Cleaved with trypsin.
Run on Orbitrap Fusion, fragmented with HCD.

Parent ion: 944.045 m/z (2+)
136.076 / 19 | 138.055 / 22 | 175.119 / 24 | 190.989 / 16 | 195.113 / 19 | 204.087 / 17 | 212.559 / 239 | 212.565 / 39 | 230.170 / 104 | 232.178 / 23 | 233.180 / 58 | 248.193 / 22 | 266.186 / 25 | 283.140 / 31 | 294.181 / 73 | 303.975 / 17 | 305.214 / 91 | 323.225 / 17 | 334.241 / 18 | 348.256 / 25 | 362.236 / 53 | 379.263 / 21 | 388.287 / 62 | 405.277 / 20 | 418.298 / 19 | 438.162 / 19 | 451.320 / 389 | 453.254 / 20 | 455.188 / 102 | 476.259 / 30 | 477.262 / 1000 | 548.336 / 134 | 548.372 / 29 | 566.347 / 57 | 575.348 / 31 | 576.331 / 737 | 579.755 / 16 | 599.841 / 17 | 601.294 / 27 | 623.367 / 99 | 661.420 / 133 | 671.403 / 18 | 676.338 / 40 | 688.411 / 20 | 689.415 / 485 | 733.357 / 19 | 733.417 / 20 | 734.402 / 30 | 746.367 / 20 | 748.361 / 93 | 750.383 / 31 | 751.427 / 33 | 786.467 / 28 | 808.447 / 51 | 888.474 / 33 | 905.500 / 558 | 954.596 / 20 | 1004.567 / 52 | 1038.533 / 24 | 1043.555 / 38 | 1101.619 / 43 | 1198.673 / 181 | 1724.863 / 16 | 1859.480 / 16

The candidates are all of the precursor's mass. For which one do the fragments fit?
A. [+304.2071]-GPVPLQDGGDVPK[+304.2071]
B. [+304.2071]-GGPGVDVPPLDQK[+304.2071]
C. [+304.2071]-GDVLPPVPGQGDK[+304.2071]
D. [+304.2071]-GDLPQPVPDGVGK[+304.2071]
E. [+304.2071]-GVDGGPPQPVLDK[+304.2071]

Candidate C, [+304.2071]-GDVLPPVPGQGDK[+304.2071].

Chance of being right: 99%
Fragment matches:
* 477.262 = b2+
* 576.331 = b3+
* 905.500 = y6+
* 689.415 = b4+
* 451.320 = y1+
* 1198.673 = y9+
* 548.336 = a3+
* 661.420 = a4+
* 455.188 = PGQGD internal
* 623.367 = y3+
* 305.214 = intact tag
* 294.181 = PPV internal
* 566.347 = y2+
* 362.236 = b1+
* 1004.567 = y7+
* 808.447 = y5+
* 1101.619 = y8+
* 888.474 = y6-NH3+
* 751.427 = y4+
* 283.140 = PGQ internal
* 734.402 = y4-NH3+
* 786.467 = b5+
* 453.254 = y6++
* 733.417 = y4-H2O+
* 195.113 = PP internal
* 671.403 = b4-H2O+
* 334.241 = a1+
* 599.841 = y9++